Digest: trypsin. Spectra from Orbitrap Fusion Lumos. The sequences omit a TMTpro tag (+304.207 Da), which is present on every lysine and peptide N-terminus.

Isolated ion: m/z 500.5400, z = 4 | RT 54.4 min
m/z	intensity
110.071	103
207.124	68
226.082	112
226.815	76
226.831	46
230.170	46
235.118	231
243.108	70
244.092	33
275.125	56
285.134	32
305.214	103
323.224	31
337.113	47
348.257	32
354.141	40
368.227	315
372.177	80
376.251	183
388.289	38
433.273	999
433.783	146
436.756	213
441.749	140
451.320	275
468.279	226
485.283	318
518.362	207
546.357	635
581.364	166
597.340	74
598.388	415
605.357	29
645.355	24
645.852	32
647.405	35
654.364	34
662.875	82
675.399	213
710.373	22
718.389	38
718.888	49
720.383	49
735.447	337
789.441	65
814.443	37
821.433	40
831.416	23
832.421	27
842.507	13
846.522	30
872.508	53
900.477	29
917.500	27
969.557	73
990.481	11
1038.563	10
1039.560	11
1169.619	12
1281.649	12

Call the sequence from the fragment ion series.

The precursor appears at m/z 500.5400 with charge 4+; its neutral mass is 1998.131 Da.

Starting from water plus a proton (19.018), the y series reads from the C-terminus:
y1 451.320: +432.302 = K(+304.21)
y2 598.388: +147.068 = F
y3 735.447: +137.059 = H
y4 872.508: +137.061 = H
y5 969.557: +97.049 = P
Last y ion to whole peptide (MH+): 1029.58 = a gap, left open

b ladder, read from the N-terminal end, beginning with a proton (1.007):
b1 376.251: +375.244 = A with the terminal +304.21
b2 433.273: +57.022 = G
b3 546.357: +113.084 = L/I
b4 675.399: +129.042 = E
b5 789.441: +114.042 = N
b6 917.500: +128.059 = Q

Joining the ladders at b 917.500 and y 969.557: 113.09 = L/I

The match is AGLENQLPHHFK (calculated mass 1998.130 Da). The steps do not tell L from I, so the letters chosen there are not shown by the ladders.

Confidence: 0.99
Fragment annotation:
- b2, 433.273
- b3, 546.357
- y2, 598.388
- y3, 735.447
- y5^2+, 485.283
- y3^2+, 368.227
- y1, 451.320
- int(PH), 235.118
- y4^2+, 436.756
- b4, 675.399
- a3, 518.362
- b1, 376.251
- y2-NH3, 581.364
- int(EN-H2O), 226.082
- whole tag, 305.214
- Imm-H, 110.071
- y8^2+, 662.875
- int(PHH), 372.177
- y7-NH3^2+, 597.340
- y5, 969.557
- int(NQ), 243.108
- int(PH-CO), 207.124
- b5, 789.441
- int(HH), 275.125
- y4, 872.508
- y9-NH3^2+, 718.888
- y9-H2O^2+, 718.389
- a4, 647.405
- y8-NH3^2+, 654.364
- int(EN), 244.092
- int(HF), 285.134
- a1, 348.257
- b6-NH3, 900.477
- b6, 917.500